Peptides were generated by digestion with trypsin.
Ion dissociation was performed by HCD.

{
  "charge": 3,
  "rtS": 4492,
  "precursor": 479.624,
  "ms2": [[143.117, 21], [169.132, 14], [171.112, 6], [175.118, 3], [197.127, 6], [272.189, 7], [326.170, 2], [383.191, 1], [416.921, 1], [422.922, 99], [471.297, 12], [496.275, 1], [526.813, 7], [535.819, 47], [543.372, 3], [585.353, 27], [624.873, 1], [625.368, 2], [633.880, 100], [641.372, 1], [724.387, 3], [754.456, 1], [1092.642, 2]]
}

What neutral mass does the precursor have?
Take the m/z, subtract 1.00728, multiply what remains by 3, and you get 1435.850 Da.

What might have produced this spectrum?
AVPVEGIIDVIRR - very strong

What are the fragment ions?
633.880 [y11²⁺], 422.922 [y11³⁺], 535.819 [y9²⁺], 585.353 [y10²⁺], 143.117 [a2], 169.132 [int(VP-CO)], 471.297 [y8²⁺], 272.189 [y4²⁺], 526.813 [y9-H2O²⁺], 197.127 [int(VP)], 171.112 [b2], 175.118 [y1], 543.372 [y4], 326.170 [int(PVE)], 625.368 [y11-NH3²⁺], 641.372 [y5-NH3], 383.191 [int(PVEG)], 624.873 [y11-H2O²⁺], 496.275 [b5], 754.456 [y6-NH3]